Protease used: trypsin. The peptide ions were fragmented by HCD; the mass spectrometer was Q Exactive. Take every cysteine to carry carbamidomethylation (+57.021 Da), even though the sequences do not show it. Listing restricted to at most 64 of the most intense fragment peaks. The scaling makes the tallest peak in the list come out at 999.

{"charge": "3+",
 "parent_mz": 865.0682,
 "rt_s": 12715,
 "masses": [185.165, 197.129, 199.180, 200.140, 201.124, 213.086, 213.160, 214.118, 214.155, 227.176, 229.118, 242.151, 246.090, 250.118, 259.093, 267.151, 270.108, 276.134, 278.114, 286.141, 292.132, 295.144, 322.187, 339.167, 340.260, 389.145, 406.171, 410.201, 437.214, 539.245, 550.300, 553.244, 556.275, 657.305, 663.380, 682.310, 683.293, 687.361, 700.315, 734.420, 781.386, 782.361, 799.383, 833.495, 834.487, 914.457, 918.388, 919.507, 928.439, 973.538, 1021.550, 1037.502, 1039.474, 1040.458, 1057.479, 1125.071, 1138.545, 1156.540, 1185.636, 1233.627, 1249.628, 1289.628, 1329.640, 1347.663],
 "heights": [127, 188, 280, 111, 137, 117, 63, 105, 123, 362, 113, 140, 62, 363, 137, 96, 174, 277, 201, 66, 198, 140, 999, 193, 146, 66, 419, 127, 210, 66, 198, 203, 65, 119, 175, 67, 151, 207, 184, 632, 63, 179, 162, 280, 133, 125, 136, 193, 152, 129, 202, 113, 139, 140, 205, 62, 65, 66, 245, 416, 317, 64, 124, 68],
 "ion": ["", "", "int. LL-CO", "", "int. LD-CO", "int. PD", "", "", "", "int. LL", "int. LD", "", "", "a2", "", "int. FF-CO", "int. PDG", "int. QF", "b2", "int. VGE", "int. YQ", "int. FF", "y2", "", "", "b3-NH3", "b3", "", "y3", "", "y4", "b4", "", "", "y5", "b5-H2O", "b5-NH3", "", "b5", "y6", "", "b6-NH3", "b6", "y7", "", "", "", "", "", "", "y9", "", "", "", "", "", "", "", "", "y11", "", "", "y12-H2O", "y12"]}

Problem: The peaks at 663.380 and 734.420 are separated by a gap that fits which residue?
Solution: The gap equals 71.040 and corresponds to alanine (A), which has a residue mass of 71.037.

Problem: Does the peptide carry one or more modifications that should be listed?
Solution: Yes. Reportable: oxidation on M10.

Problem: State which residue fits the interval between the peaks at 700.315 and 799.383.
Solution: That is a gap of 99.068, so it matches valine (V) (residue mass 99.068).

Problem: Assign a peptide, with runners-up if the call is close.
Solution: NYQFFVGENM(+15.99)NPDGMVALLDFR
Match confidence: 99%

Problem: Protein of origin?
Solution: Tumor protein, translationally-controlled 1 (TPT1, A0A674GUS9), residues 127 to 148.

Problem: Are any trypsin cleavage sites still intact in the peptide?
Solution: Missed cleavages: none.